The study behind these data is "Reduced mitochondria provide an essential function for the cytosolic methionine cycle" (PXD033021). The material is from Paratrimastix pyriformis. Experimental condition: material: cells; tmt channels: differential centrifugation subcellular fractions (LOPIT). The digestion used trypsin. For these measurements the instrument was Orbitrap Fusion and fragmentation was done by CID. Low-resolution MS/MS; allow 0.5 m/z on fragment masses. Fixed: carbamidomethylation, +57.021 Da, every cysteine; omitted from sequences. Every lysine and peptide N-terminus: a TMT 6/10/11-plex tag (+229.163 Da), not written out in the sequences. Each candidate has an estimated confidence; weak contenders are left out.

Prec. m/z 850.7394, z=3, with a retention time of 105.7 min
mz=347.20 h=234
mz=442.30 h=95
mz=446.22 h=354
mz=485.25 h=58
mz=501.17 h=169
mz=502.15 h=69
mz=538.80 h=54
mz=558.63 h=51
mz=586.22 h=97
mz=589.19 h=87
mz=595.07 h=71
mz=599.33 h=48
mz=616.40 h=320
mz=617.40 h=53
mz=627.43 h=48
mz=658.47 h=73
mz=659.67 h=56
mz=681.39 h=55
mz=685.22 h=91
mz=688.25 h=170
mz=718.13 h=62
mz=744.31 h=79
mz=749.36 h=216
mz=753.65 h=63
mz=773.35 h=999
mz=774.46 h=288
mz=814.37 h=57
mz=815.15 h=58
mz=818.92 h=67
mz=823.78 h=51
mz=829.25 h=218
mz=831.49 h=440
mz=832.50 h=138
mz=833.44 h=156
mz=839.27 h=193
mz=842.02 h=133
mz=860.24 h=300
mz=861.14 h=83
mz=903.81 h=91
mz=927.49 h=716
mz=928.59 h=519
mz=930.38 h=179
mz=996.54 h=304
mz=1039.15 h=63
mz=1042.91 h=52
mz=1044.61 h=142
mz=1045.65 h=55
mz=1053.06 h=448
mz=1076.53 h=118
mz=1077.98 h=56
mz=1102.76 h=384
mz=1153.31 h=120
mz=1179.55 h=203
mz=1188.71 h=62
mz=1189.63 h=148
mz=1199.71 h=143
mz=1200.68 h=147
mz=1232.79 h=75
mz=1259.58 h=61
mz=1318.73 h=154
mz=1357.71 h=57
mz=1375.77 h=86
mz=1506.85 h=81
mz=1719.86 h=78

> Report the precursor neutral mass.
2549.196 Da, obtained as 3 × (m/z − 1.00728).

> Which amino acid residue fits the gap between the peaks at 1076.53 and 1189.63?
Delta = 113.10; match: leucine or isoleucine (L/I) (residue mass 113.08).

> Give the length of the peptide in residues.
Length: 21 residues.

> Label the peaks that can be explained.
347.20	y3+
446.22	y4+
538.80	b7++
589.19	b3+
599.33	y6-NH3+
616.40	y6+
617.40	y6+ 13C
681.39	y13++
688.25	b10++
749.36	b4+
814.37	y8-NH3+
831.49	y8+
832.50	y8+ 13C
860.24	b13++
903.81	b14++
996.54	b16++
1044.61	y10+
1045.65	y10+ 13C
1053.06	b17++
1076.53	b7+
1102.76	b18++
1153.31	b19++
1179.55	b20-H2O++
1188.71	b20++
1189.63	b8+
1232.79	y12+
1318.73	b9+
1719.86	b13+

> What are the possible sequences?
EETCPDDIEGMNVSQGIVTAR
Match probability: 99%